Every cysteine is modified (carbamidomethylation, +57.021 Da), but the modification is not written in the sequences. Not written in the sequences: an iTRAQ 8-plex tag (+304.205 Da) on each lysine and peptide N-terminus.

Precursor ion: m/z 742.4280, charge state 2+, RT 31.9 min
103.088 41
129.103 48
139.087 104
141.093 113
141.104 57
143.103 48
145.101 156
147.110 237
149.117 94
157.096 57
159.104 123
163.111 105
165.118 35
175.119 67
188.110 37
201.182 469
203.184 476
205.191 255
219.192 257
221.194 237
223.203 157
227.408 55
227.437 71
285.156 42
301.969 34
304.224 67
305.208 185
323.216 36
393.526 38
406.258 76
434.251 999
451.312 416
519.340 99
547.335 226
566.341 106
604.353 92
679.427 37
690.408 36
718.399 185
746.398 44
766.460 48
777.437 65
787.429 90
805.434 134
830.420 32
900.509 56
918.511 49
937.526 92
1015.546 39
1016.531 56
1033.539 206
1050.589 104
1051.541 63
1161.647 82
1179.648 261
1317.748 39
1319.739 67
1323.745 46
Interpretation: ELGNSLDK (99%)
Modified residues: only the fixed ones; Chemical formula: C50[13C]14H110N16[15N]2O21; Bond coverage: 7 of 7
Assignments: 434.25 -> b1; 451.31 -> y1; 547.34 -> b2; 1033.54 -> b7; 718.40 -> b4; 305.21 -> whole tag; 805.43 -> b5; 566.34 -> y2; 1050.59 -> y7; 519.34 -> a2; 937.53 -> y6; 604.35 -> b3; 787.43 -> b5-H2O; 406.26 -> a1; 777.44 -> a5; 1016.53 -> b7-NH3; 900.51 -> b6-H2O; 918.51 -> b6; 766.46 -> y4; 285.16 -> internal LGN; 1015.55 -> b7-H2O; 679.43 -> y3; 690.41 -> a4

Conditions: This sample is of Capra hircus origin. Conditions of this sample: strain: Anhui white goat; material: ovary; itraq mix: prepubertal and pubertal ovaries. Proteins were digested with trypsin. The instrument used was Q Exactive HF.